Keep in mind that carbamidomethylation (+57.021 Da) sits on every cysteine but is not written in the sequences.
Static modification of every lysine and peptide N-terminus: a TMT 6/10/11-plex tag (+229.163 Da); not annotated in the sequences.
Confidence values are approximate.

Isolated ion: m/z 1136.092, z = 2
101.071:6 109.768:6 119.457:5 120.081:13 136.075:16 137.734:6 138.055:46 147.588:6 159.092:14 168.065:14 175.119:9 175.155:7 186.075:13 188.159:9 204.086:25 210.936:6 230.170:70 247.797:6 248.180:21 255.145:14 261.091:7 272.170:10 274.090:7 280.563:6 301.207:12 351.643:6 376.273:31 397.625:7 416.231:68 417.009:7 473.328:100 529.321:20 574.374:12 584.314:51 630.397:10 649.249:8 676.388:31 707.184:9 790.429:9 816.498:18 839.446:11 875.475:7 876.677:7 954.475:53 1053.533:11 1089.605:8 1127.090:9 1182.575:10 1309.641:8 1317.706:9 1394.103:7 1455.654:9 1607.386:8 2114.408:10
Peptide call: ADLFYDVEASDLETPK (prob. 99%)
Mods: only the fixed ones
Chemical formula: C97[13C]8H161N19[15N]2O34
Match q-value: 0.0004
Precursor neutral mass: 2270.169 Da
Residues whose order the peaks leave open: A9-D11, L12-E13
Peak annotations: y2 = 473.33; tag ion = 230.17; b2 = 416.23; b6 = 954.48; y1 = 376.27; b4 = 676.39; b3 = 529.32; y5 = 816.50; imm(Y) = 136.08; imm(F) = 120.08; b1 = 301.21; y3 = 574.37; b5 = 839.45; b7 = 1053.53; b8 = 1182.58; parent-H2O²⁺ = 1127.09; y10 = 1317.71; y8 = 1089.61

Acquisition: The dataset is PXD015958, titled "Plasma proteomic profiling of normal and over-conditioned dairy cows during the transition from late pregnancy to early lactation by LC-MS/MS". The biological source of the sample is Bos taurus. Experimental condition: strain: Holstein; material: blood plasma. Digestion: trypsin. For these measurements the instrument was Q Exactive Plus.